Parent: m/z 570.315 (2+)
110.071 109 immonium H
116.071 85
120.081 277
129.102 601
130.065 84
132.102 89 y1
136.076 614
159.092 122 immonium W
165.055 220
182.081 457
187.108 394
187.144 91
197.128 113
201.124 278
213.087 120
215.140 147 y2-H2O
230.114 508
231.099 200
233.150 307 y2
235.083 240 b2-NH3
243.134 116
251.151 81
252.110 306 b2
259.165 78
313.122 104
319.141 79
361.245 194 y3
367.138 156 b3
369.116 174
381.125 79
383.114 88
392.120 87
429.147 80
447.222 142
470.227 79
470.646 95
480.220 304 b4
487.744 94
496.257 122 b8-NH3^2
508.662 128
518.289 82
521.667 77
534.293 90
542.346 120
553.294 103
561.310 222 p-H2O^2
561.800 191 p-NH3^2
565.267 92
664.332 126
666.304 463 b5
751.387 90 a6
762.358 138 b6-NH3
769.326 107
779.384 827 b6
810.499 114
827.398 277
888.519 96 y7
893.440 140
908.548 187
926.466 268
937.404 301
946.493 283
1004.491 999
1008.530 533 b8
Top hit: NHDIWIKTL, firm, 99%
PTMs: none
Elemental formula: C53H82N14O14
Theoretical neutral mass: 1138.6135 Da
Bond coverage: 7 of 8
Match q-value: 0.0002
Protein match: Serine-protein kinase ATM (ATM, Q13315)
Residues: 1801-1809
Species: Homo sapiens
Order not fixed by the main ion series: N1-H2

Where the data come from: The material is from Homo sapiens. The sample: material: primary tumor tissue (colon); clinical group: colorectal adenocarcinoma; extract: HLA class I peptides (W6/32 immunoprecipitation). The peptides were analyzed without enzymatic digestion. The data come from Orbitrap Ascend.